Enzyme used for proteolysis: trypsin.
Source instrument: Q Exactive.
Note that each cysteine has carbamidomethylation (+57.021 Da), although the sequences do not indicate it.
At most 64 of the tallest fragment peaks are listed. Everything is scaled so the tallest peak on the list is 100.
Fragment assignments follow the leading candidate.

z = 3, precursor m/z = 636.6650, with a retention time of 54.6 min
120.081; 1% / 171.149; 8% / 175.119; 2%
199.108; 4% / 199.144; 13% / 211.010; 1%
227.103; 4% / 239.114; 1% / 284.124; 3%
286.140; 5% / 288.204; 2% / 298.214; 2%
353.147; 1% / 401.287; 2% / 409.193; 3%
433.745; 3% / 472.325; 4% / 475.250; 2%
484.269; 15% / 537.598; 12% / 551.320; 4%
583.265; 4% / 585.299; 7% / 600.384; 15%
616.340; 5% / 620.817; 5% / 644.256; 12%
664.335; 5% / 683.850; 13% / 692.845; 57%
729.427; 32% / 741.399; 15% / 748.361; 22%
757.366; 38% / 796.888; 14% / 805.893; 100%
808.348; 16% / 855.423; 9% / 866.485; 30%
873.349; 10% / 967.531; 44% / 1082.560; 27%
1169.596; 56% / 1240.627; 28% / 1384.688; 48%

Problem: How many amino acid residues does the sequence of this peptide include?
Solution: Number of residues: 18.

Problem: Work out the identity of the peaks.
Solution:
175.119 → y1 +R
288.204 → y2 +L
401.287 → y3 +I
472.325 → y4 +A
600.384 → y5 +Q
729.427 → y6 +E
866.485 → y7 +H
433.745 → y7(2+)
967.531 → y8 +T
484.269 → y8(2+)
1082.560 → y9 +D
1169.596 → y10 +S
585.299 → y10(2+)
1240.627 → y11 +A
620.817 → y11(2+)
664.335 → y12(2+) +S
1384.688 → y13 +G
692.845 → y13(2+)
757.366 → y14(2+) +E
805.893 → y15(2+) +P
537.598 → y15(3+)
855.423 → y16(2+) +V
199.144 → b2 +VV
298.214 → b3 +V
748.361 → y14-H2O(2+)
796.888 → y15-H2O(2+)
171.149 → a2
199.108 → PE-CO internal
227.103 → PE internal
239.114 → TH internal
284.124 → PEG internal

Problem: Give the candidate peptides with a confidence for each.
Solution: VVVPEGSASDTHEQAILR 99%